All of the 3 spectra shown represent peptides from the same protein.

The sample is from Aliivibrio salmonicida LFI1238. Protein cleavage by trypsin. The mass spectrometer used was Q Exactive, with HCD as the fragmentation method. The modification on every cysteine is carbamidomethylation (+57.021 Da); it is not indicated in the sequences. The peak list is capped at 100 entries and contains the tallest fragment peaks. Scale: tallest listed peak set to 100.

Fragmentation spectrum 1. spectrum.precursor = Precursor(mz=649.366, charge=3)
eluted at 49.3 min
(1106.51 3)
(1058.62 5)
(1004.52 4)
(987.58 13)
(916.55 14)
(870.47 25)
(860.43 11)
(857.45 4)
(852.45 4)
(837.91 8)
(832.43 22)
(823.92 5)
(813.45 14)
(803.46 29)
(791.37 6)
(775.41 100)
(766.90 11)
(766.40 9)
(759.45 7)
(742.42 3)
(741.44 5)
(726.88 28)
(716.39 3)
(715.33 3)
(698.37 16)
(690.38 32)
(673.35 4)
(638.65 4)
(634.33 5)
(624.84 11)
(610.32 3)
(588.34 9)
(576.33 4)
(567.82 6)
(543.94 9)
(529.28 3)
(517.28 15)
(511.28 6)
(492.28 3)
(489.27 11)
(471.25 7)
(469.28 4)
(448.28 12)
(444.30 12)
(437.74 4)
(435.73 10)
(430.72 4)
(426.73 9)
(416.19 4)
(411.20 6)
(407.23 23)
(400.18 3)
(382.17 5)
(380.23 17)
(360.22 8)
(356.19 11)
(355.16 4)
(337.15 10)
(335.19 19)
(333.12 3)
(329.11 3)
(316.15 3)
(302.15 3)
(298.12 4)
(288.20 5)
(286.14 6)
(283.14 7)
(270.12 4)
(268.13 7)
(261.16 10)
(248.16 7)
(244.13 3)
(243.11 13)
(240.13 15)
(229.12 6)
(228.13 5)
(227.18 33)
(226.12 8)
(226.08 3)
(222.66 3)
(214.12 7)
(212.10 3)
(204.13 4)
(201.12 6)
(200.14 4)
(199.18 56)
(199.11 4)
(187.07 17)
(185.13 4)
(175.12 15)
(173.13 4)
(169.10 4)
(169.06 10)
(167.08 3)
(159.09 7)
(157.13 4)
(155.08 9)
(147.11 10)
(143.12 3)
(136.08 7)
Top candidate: IIIDSGSTTAALINQLSTK
Estimated confidence: 99%
What each peak is: 199.18 a2; 227.18 b2; 690.38 y6; 803.46 y7; 335.19 y3; 916.55 y8; 987.58 y9; 448.28 y4; 356.19 INQ internal; 147.11 y1; 226.12 TAA-H2O internal; 248.16 y2; 1058.62 y10; 673.35 y6-NH3; 576.33 y5; 469.28 LINQ internal; 316.15 IDS internal; 244.13 TAA internal
Likely interfering peptide: EGVNPGFNLFDLSDRIR/3 at m/z 650.33, with 175.12 y1; 187.07 b2; 286.14 b3; 288.20 y2; 400.18 b4; 444.30 y3; 759.45 y6

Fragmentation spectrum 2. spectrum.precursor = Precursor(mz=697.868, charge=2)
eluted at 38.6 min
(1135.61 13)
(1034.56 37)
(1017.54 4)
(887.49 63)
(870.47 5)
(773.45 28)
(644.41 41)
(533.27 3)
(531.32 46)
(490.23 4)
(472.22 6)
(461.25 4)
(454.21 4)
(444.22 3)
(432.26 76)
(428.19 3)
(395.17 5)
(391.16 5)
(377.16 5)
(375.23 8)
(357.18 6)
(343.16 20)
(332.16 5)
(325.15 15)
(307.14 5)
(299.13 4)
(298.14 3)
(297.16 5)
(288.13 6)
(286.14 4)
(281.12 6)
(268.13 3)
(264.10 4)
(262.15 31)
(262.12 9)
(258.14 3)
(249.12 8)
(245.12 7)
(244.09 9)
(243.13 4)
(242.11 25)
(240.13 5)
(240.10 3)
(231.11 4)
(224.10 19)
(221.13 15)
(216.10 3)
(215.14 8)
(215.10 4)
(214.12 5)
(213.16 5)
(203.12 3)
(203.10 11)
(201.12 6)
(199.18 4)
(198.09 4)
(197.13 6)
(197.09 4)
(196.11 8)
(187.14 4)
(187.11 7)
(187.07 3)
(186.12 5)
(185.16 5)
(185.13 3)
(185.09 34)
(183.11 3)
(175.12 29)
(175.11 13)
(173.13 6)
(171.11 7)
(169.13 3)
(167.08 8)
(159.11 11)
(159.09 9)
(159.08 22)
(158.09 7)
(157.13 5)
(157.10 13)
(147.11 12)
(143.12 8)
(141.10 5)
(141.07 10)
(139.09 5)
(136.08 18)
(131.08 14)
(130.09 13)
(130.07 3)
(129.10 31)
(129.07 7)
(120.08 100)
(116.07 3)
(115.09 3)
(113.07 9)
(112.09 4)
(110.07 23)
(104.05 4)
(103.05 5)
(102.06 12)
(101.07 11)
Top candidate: GTTTFNELVGLSR
Estimated confidence: 99%
What each peak is: 120.08 imm F; 432.26 y4; 887.49 y8; 531.32 y5; 644.41 y6; 1034.56 y9; 185.09 TT-H2O internal; 262.15 y2; 129.10 VG-CO internal; 175.12 y1; 773.45 y7; 242.11 b3-H2O; 159.08 b2; 343.16 b4-H2O; 221.13 TF-CO internal; 131.08 a2; 157.10 VG internal; 175.11 TT-CO internal; 1135.61 y10; 102.06 imm E; 203.10 TT internal; 141.07 b2-H2O; 262.12 FN internal; 244.09 NE internal; 375.23 y3; 143.12 GL-CO internal; 215.14 EL-CO internal; 249.12 TF internal; 245.12 y2-NH3; 171.11 GL internal; 158.09 y1-NH3; 357.18 NEL internal; 201.12 LS internal; 173.13 LS-CO internal; 870.47 y8-NH3; 185.16 LV-CO internal; 391.16 FNE internal; 240.13 GLS-H2O internal; 213.16 LV internal; 243.13 EL internal; 1017.54 y9-NH3; 112.09 imm R-NH3; 490.23 b5-H2O; 231.11 TF-H2O internal; 216.10 NE-CO internal; 258.14 GLS internal; 183.11 LS-H2O internal

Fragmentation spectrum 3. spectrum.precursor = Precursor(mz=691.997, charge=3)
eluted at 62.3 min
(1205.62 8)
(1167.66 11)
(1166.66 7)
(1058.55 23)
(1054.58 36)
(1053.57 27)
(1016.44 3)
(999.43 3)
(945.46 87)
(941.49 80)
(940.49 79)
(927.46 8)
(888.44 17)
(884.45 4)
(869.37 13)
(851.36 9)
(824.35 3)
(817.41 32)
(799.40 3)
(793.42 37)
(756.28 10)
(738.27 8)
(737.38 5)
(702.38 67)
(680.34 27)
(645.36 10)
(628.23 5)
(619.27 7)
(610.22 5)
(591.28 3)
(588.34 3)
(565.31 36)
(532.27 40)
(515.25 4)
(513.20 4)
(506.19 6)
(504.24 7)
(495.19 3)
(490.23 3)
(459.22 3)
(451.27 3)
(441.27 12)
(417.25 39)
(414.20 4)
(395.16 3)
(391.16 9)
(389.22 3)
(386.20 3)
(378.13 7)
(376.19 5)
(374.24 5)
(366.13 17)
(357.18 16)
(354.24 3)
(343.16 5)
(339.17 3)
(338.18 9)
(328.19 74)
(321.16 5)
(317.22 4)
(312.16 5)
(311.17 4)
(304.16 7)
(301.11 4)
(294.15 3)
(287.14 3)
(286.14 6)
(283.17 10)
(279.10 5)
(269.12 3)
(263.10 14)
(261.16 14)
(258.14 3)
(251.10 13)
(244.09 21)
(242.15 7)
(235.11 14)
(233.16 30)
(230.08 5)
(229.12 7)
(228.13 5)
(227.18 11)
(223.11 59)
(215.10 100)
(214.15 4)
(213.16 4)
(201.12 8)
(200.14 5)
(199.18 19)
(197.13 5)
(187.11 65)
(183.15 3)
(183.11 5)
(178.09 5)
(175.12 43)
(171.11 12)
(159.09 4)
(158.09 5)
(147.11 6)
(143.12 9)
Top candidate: SYDFDQLFIGADGIDLER
Estimated confidence: 99%
What each peak is: 945.46 y9; 702.38 y6; 223.11 a2; 175.12 y1; 532.27 y4; 417.25 y3; 817.41 y7; 1058.55 y10; 244.09 GAD internal; 888.44 y8; 366.13 b3; 357.18 DQL internal; 251.10 b2; 869.37 b7; 645.36 y5; 756.28 b6; 851.36 b7-H2O; 391.16 FDQ internal; 1205.62 y11; 927.46 y9-H2O; 738.27 b6-H2O; 378.13 DFD internal; 242.15 IGA internal; 304.16 y2; 504.24 FDQL internal; 506.19 DFDQ internal; 286.14 DGI internal; 158.09 y1-NH3; 628.23 b5; 374.24 LFI internal; 610.22 b5-H2O; 301.11 GADG internal; 515.25 y4-NH3; 513.20 b4; 287.14 y2-NH3; 1016.44 b8; 389.22 QLF internal; 799.40 y7-H2O; 495.19 b4-H2O
Likely interfering peptide: DVLLFIDNIYR/2 at m/z 690.88, with 215.10 b2; 328.19 b3; 338.18 y2; 441.27 b4; 451.27 y3; 565.31 y4; 588.34 b5; 680.34 y5; 793.42 y6; 940.49 y7; 1053.57 y8; 1166.66 y9

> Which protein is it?
Glucitol operon repressor (VSAL_I2823, B6EN89).

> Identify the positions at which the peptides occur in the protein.
IIIDSGSTTAALINQLSTK (96-114), SYDFDQLFIGADGIDLER (164-181), GTTTFNELVGLSR (182-194).

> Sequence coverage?
In residues: 50 of 254, or 20%.